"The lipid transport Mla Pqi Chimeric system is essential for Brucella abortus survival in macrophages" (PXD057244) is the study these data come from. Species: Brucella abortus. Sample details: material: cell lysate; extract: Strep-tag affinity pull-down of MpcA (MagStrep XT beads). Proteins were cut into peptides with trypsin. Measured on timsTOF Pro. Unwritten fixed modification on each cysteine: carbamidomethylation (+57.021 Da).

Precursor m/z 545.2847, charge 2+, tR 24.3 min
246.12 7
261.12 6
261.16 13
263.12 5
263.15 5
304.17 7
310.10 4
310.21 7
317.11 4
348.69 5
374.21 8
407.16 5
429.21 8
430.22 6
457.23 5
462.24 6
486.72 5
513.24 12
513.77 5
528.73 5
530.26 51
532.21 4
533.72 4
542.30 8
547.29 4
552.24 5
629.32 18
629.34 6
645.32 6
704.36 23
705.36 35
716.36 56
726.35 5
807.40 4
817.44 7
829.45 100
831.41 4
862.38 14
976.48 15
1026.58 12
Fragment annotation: 261.16 y2 +NK | 530.26 y5 +GPD | 629.32 y6 +V | 716.36 y7 +S | 829.45 y8 +I | 976.48 y9 +M[+15.9949] | 261.12 b2 +IM[+15.9949] | 374.21 b3 +I | 513.24 y5-NH3 | 310.21 b3-CH4SO | 542.30 b5-H2O
Possible peptides:
- IM[+15.9949]ISVGPDNK (confidence 0.99)
Modified residues: oxidation on M2; Formula: C46H80N12O16S; Mass error: +1.1 ppm; Intensity explained: 58%; Protein's organism: Brucella abortus; Order taken from the database: G6-D8, N9-K10